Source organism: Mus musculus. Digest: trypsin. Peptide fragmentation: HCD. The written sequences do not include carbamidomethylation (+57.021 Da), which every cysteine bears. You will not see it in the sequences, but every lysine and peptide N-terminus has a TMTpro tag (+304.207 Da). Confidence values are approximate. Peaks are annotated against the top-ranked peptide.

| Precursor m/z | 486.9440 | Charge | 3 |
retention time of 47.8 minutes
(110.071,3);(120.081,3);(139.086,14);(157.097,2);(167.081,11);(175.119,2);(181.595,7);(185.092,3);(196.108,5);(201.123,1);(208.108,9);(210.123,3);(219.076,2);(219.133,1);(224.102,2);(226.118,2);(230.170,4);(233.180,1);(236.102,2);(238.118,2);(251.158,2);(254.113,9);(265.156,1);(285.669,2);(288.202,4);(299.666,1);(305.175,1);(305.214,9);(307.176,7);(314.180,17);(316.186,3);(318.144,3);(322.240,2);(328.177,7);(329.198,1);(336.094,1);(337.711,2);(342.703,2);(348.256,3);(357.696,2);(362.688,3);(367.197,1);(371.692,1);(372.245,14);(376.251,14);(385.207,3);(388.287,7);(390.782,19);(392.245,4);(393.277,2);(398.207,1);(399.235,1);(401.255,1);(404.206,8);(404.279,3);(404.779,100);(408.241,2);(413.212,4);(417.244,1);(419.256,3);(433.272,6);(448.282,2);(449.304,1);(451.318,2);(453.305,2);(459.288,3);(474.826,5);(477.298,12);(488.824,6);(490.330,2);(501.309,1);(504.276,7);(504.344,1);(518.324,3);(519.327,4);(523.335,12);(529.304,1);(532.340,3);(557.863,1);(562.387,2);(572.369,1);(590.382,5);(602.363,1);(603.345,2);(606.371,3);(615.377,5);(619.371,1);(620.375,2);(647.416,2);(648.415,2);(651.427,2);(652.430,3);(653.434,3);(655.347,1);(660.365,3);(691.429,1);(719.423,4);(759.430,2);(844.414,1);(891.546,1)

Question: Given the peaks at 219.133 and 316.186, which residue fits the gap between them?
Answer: The difference is 97.053, which corresponds to proline (P), residue mass 97.053.

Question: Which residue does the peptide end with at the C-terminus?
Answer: L/I, that is, leucine or isoleucine.

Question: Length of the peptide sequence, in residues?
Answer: It contains 8 residues.

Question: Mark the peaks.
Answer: 219.133 y2 +SL, 316.186 y3 +P, 376.251 b1 +A, 404.779 b2++ +K, 453.305 b3++ +P, 488.824 b4++ +A, 201.123 y2-H2O, 385.207 y4-H3PO4, 523.335 b5-H3PO4++, 615.377 b7-H3PO4++, 348.256 a1, 336.094 internal PAS(+79.97), 305.214 intact tag

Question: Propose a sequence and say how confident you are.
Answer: AKPAS(+79.97)PSL (secure)

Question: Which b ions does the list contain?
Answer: b1, b2, b3 and b4.

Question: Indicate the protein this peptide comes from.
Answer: Protein bicaudal D homolog 2 (Bicd2, Q921C5), residues 813 to 820.

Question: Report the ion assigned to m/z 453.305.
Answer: The peak at m/z 453.305 is the ion b3++, which here means the first 3 residues (AKP), charge 2+.